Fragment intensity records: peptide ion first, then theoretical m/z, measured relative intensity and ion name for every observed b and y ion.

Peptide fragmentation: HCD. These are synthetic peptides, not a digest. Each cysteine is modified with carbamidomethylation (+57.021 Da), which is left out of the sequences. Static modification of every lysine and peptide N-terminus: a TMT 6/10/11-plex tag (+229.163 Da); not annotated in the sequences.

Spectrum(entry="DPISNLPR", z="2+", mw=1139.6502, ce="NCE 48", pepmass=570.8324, masses=[175.12,272.17,345.20,385.26,442.25,499.30,555.33,586.33,642.37,699.41,756.41,796.47], heights=[3200,4199,9999,600,2099,300,1300,600,1200,200,1600,4499], label=["y1","y2","b1","y3","b2","y4","b3","y5","b4","y6","b5","y7"])

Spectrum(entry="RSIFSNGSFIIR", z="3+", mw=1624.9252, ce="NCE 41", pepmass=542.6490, masses=[175.12,193.64,237.16,288.20,293.70,367.23,401.29,410.75,467.77,473.30,496.28,539.80,548.36,586.39,613.33,635.39,669.87,692.41,726.41,733.46,806.45,820.49,893.48,1040.55,1078.58,1225.65], heights=[9999,1600,1999,1800,500,700,2300,700,1700,800,2800,5400,2400,400,1700,1800,400,3200,700,500,2400,700,2800,1100,1300,600], label=["y1","b1++","b2++","y2","b3++","b4++","y3","b5++","b6++","b2","b7++","b8++","y4","b3","b9++","y5","b10++","y6","b11++","b4","y7","b5","y8","y9","b8","b9"])

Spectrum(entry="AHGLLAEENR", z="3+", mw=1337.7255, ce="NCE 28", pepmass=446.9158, masses=[175.12,219.64,248.15,289.16,301.21,304.69,309.65,361.23,366.19,396.75,418.20,438.27,461.27,495.29,525.79,547.25,608.37,618.28,721.46,731.37,792.49,844.45,901.47], heights=[500,2900,7201,1899,600,8700,200,3899,600,1000,1999,1300,500,6699,100,4299,4899,9999,400,4699,100,300,300], label=["y1","b2++","b3++","y2","b1","b4++","y5++","b5++","y6++","b6++","y3","b2","b7++","b3","b8++","y4","b4","y5","b5","y6","b6","y7","y8"])

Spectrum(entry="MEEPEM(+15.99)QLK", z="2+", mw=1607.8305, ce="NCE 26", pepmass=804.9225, masses=[361.21,376.28,489.36,490.25,617.42,619.30,845.39,990.55,1119.59,1233.57,1248.63], heights=[2727,4545,1817,4545,909,9999,2727,5454,1817,1817,1817], label=["b1","y1","y2","b2","y3","b3","b5","y6","y7","b8","y8"])

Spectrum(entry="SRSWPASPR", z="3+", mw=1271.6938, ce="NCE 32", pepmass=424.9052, masses=[175.12,237.16,264.15,272.17,280.67,317.20,359.20,373.71,422.24,430.24,457.76,473.30,478.76,501.27,527.29,549.80,713.37,746.41,800.40,914.50], heights=[2500,2800,3601,1000,1999,300,1600,1000,700,3401,1899,100,300,4099,9999,800,1100,200,1000,100], label=["y1","b2++","y5++","y2","b3++","b1","y3","b4++","b5++","y4","b6++","b2","y8++","b7++","y5","b8++","y6","b4","y7","b6"])

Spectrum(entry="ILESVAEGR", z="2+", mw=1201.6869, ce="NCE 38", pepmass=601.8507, masses=[175.12,232.14,343.25,361.18,432.22,456.34,531.29,585.38,618.32,672.41,747.36,771.48,842.52,860.45,971.56], heights=[3100,9999,5200,400,800,2400,600,3601,3701,4699,1800,3000,2900,5200,2300], label=["y1","y2","b1","y3","y4","b2","y5","b3","y6","b4","y7","b5","b6","y8","b7"])

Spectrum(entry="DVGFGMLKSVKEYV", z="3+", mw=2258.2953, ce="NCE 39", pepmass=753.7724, masses=[345.20,444.27,501.29,648.36,653.88,655.91,697.40,705.38,746.93,767.45,806.48,836.42,866.52,880.02,908.53,949.50,953.55,958.06,1310.81], heights=[9999,2400,2500,1500,2099,700,2099,3200,800,2300,1300,2500,1200,500,1700,1300,2600,1700,600], label=["b1","b2","b3","b4","b8++","y7++","b9++","b5","b10++","y4","y10++","b6","y5","y11++","y12++","b7","y6","y13++","y7"])

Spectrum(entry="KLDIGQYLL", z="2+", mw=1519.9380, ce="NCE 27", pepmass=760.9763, masses=[245.19,464.82,493.33,557.36,587.43,638.89,695.43,700.51,706.41,815.54,928.62,985.64,1113.70,1276.77], heights=[300,500,200,2400,200,7402,9999,100,300,500,200,100,300,100], label=["y2","b4++","b5++","b6++","b1","b7++","b8++","b2","y6","b3","b4","b5","b6","b7"])